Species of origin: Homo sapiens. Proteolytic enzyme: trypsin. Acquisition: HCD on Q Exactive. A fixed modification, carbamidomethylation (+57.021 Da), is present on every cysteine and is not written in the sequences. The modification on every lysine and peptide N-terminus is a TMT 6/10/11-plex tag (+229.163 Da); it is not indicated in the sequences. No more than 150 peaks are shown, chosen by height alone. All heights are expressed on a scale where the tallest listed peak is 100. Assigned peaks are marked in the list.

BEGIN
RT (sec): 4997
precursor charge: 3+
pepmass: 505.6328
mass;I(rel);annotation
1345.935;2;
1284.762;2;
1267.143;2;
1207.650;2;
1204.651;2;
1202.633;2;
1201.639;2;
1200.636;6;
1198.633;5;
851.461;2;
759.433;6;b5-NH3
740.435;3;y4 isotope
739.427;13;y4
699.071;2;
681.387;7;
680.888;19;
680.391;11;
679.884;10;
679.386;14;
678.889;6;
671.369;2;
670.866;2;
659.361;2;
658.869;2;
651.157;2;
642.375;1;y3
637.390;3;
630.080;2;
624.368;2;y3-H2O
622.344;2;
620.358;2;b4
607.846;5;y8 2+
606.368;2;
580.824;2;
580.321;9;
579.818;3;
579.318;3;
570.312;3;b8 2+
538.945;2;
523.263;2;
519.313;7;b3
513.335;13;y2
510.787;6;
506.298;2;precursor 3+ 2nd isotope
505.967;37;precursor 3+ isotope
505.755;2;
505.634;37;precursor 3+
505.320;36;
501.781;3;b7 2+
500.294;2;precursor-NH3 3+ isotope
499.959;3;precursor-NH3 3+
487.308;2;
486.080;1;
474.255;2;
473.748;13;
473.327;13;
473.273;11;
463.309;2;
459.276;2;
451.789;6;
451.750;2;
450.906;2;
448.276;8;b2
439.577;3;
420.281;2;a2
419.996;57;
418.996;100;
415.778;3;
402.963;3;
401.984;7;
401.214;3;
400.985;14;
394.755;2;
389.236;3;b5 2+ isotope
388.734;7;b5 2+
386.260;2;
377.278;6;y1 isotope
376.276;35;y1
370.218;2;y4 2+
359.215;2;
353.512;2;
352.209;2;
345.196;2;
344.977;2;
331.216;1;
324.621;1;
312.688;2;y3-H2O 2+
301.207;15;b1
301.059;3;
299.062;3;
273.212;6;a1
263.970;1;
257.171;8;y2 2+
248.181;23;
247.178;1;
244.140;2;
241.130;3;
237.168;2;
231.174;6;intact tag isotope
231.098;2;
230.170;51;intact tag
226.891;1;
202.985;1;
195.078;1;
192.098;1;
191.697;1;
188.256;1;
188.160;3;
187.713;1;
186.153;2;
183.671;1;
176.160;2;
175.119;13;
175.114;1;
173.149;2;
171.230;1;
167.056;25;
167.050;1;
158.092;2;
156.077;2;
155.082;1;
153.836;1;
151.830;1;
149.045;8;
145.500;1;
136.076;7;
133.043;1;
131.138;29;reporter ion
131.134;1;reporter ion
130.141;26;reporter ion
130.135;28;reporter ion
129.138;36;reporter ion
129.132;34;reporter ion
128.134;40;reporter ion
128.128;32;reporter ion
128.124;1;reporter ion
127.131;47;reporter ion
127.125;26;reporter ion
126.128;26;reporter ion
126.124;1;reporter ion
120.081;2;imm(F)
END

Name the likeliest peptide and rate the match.
AFATRPEHK
Estimated confidence: 99%

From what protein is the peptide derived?
Caspase-4 (CASP4, P49662), residues 190 to 198.